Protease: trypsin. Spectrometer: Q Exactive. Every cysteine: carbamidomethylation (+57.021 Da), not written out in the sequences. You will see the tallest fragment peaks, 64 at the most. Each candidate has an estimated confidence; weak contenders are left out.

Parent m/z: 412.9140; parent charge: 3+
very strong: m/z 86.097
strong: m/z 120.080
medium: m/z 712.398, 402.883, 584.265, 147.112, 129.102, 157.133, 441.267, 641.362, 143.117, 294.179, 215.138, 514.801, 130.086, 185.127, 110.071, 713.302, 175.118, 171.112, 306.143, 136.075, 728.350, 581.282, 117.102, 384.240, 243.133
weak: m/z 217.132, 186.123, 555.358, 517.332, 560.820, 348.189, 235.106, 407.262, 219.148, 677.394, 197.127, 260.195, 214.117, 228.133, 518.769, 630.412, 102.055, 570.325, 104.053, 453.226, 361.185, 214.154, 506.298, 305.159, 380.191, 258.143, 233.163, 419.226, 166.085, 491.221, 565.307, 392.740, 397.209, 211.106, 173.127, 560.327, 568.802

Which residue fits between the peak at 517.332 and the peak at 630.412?
The match is leucine or isoleucine (L/I): gap 113.080, residue mass 113.084.

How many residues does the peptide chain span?
Length: 11 residues.

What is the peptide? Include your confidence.
1. VQIEHISGLIK	0.99

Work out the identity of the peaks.
147.112 is y1, 260.195 is y2, 517.332 is y5, 630.412 is y6, 384.240 is y7(2+), 228.133 is b2, 129.102 is y1-18, 130.086 is y1-17, 560.327 is y10-18(2+), 560.820 is y10-17(2+), 211.106 is b2-17, 258.143 is internal ISG, 380.191 is internal IEH, 86.097 is L/I immonium, 102.055 is E immonium, 110.071 is H immonium